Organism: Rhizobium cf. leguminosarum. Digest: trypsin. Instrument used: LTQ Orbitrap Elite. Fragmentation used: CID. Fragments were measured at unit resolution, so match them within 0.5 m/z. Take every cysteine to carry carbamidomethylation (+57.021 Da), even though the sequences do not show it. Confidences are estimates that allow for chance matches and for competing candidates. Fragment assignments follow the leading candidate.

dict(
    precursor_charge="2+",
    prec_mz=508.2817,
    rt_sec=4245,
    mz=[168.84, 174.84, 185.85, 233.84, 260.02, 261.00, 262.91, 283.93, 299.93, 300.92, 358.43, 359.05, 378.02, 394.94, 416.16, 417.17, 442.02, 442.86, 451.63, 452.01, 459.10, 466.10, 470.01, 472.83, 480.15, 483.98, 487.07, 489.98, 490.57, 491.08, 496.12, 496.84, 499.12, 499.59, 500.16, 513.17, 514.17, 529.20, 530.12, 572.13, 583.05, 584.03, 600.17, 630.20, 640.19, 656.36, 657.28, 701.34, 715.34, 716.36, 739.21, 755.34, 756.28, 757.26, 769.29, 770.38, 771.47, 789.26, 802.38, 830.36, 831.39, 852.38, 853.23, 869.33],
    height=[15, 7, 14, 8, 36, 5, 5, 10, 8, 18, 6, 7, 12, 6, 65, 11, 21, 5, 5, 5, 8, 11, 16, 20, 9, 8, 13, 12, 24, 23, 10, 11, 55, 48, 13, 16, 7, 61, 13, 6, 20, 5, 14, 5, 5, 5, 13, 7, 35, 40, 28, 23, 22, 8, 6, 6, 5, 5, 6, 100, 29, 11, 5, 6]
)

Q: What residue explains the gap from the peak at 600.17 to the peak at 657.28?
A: The residue mass of glycine (G) is 57.02, which matches the gap of 57.11.

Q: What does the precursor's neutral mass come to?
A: 1014.549 Da, from (m/z − 1.00728) × 2.

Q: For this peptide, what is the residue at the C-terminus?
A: K, that is, lysine.

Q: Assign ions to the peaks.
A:
* 830.36 = y7+
* 416.16 = y4+
* 529.20 = y5+
* 499.12 = parent-H2O++
* 260.02 = y2+
* 715.34 = y6+
* 831.39 = y7+ iso1
* 739.21 = b7-NH3+
* 472.83 = y8++
* 583.05 = b5-NH3+
* 300.92 = b3+
* 470.01 = b4-NH3+
* 600.17 = b5+
* 185.85 = b2+
* 657.28 = b6+
* 530.12 = y5+ iso1
* 487.07 = b4+
* 852.38 = b8-NH3+
* 417.17 = y4+ iso1
* 283.93 = b3-NH3+
* 459.10 = a4+
* 359.05 = y3+
* 572.13 = a5+
* 869.33 = b8+
* 640.19 = b6-NH3+
* 584.03 = b5-NH3+ iso1
* 853.23 = b8-NH3+ iso1

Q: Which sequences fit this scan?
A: ANDWLGVLK
Confidence in the match: 99%

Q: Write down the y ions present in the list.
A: y2, y3, y4, y5, y6, y7 and y8.

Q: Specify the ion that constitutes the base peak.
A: That's y7+ at m/z 830.36, in other words the last 7 residues (DWLGVLK), charge 1+.